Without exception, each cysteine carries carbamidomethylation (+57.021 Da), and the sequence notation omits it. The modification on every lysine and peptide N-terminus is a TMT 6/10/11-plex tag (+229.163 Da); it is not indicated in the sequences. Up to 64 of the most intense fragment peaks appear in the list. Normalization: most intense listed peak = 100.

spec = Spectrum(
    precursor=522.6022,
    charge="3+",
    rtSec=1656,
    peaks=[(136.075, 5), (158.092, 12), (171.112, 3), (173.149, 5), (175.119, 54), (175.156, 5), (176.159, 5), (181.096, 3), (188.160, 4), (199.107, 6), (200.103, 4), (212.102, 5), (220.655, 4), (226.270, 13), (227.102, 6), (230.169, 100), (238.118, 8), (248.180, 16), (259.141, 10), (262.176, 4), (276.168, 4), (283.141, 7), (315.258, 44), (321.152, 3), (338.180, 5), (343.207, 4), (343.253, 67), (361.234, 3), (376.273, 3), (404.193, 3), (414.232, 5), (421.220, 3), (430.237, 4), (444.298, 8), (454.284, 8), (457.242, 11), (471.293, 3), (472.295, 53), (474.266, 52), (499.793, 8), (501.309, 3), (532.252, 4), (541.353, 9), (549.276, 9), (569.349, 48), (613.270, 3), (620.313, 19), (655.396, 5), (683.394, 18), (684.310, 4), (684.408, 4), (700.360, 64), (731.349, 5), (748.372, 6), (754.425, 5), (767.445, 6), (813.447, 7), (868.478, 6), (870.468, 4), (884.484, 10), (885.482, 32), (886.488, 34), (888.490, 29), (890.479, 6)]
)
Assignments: y1 +R at 175.119; y2 +Y at 338.180; y4 +QM(ox) at 613.270; y5 +A at 684.310; b1 +L at 343.253; b2 +E at 472.295; b3 +P at 569.349; b4 +N at 683.394; b5 +A at 754.425; y1-NH3 at 158.092; y2-NH3 at 321.152; y3-CH4SO at 421.220; y4-CH4SO at 549.276; y5-CH4SO at 620.313; y6-CH4SO at 748.372; b2-H2O at 454.284; a1 at 315.258; a2 at 444.298; a3 at 541.353; a4 at 655.396; internal PNA at 283.141; Imm-Y at 136.075; tag ion at 230.169
ID: LEPNAQAQM(ox)YR [near certain]
Modified residues: oxidation on M9; Calculated mass: 1564.7871 Da; Mass error: -1.5 ppm; Residues whose order the peaks leave open: Q8-M9

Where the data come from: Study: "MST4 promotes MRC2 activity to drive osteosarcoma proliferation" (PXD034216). Sample organism: Homo sapiens. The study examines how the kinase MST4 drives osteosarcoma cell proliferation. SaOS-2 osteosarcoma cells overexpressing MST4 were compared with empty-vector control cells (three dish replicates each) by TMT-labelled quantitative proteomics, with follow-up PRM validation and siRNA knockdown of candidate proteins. Conditions of this sample: strain: SaOS-2; material: osteosarcoma cells; tmt mix: MST4 overexpression and empty vector control, three replicates each. Proteolysis was carried out with trypsin. Instrument used: Orbitrap Fusion. Fragmentation used: HCD.